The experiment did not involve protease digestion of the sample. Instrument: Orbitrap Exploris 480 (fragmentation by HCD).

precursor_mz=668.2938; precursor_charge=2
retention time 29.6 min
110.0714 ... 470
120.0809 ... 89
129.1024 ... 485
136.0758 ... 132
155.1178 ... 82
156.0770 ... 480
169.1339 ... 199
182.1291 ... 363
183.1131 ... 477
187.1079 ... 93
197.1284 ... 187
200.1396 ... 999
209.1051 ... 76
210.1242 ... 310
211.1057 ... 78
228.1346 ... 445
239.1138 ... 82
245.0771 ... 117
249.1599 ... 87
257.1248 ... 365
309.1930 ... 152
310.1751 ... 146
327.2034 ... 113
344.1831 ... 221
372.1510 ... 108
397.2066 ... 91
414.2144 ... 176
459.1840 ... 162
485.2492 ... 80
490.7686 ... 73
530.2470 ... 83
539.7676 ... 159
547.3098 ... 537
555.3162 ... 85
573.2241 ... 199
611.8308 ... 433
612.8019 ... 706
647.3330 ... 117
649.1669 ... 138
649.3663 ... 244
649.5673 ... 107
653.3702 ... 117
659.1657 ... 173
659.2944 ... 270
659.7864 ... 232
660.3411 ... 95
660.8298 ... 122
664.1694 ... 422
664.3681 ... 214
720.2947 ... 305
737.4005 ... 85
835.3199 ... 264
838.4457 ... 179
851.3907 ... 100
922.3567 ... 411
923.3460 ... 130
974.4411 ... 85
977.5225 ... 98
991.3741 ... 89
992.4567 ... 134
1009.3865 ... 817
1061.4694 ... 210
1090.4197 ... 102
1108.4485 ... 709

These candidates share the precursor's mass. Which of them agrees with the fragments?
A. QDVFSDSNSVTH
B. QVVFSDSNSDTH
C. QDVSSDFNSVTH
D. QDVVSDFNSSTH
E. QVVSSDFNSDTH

Candidate E.

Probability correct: 0.99
What each peak is: {"110.0714": "imm H", "120.0809": "imm F", "156.0770": "y1", "187.1079": "int. VS", "200.1396": "a2", "210.1242": "b2-18", "211.1057": "b2-17", "228.1346": "b2", "239.1138": "y2-18", "257.1248": "y2", "309.1930": "b3-18", "310.1751": "b3-17", "327.2034": "b3", "372.1510": "y3", "397.2066": "b4-17", "459.1840": "y4", "573.2241": "y5", "659.2944": "parent-18^2", "659.7864": "parent-17^2", "720.2947": "y6", "835.3199": "y7", "922.3567": "y8", "991.3741": "y9-18", "1009.3865": "y9", "1108.4485": "y10"}